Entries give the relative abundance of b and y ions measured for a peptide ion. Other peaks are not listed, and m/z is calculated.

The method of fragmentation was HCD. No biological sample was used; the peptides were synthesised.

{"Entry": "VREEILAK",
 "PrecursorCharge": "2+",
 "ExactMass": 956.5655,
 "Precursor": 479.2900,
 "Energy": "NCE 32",
 "msms": [[147.113, 680, "y1"], [218.150, 560, "y2"], [256.177, 30, "b2"], [314.177, 30, "b5++"], [331.234, 110, "y3"], [370.719, 20, "b6++"], [385.219, 10, "b3"], [444.318, 50, "y4"], [514.262, 480, "b4"], [627.346, 930, "b5"], [702.403, 50, "y6"], [740.430, 1000, "b6"], [811.467, 740, "b7"]]}

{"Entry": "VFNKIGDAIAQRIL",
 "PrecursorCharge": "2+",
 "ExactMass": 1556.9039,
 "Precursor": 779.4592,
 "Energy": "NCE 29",
 "msms": [[247.144, 150, "b2"], [361.187, 160, "b3"], [401.287, 60, "y3"], [489.282, 200, "b4"], [529.346, 70, "y4"], [599.369, 200, "y11++"], [600.383, 220, "y5"], [602.366, 390, "b5"], [656.391, 270, "y12++"], [657.370, 90, "b12++"], [659.388, 50, "b6"], [713.467, 100, "y6"], [713.912, 140, "b13++"], [729.925, 150, "y13++"], [774.414, 130, "b7"], [784.504, 320, "y7"], [845.452, 40, "b8"], [899.531, 110, "y8"], [956.552, 1000, "y9"], [958.536, 50, "b9"], [1029.573, 20, "b10"], [1069.636, 610, "y10"], [1157.631, 10, "b11"], [1197.731, 90, "y11"], [1311.774, 80, "y12"]]}

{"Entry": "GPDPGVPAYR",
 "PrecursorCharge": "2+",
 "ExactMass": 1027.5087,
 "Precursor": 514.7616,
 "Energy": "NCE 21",
 "msms": [[155.081, 140, "b2"], [175.119, 20, "y1"], [270.108, 850, "b3"], [367.161, 60, "b4"], [380.211, 720, "y7++"], [424.183, 30, "b5"], [437.725, 90, "y8++"], [486.251, 50, "y9++"], [506.272, 910, "y4"], [523.251, 630, "b6"], [605.341, 40, "y5"], [662.362, 100, "y6"], [759.415, 1000, "y7"], [854.404, 10, "b9"], [874.442, 210, "y8"]]}

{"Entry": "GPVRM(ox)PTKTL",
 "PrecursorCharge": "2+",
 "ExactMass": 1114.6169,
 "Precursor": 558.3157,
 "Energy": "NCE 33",
 "msms": [[132.102, 90, "y1"], [155.081, 190, "b2"], [233.150, 640, "y2"], [254.150, 50, "b3"], [279.147, 50, "b5++"], [327.673, 50, "b6++"], [361.245, 180, "y3"], [378.197, 130, "b7++"], [410.251, 410, "b4"], [442.245, 370, "b8++"], [492.768, 1000, "b9++"], [529.805, 40, "y9++"], [557.286, 300, "b5"], [559.345, 60, "y5"], [654.339, 40, "b6"], [706.380, 30, "y6"], [755.387, 770, "b7"], [862.482, 60, "y7"], [883.482, 510, "b8"], [961.550, 40, "y8"]]}

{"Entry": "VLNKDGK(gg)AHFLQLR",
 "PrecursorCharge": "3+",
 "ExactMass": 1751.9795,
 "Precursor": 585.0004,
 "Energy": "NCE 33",
 "msms": [[175.119, 440, "y1"], [213.160, 440, "b2"], [327.203, 90, "b3"], [407.240, 180, "y6++"], [416.262, 160, "y3"], [529.346, 380, "y4"], [592.338, 600, "y9++"], [649.852, 650, "y10++"], [676.414, 630, "y5"], [713.899, 640, "y11++"], [770.921, 1000, "y12++"], [813.473, 410, "y6"], [827.463, 240, "y13++"], [884.510, 440, "y7"], [1183.669, 230, "y9"], [1298.696, 160, "y10"]]}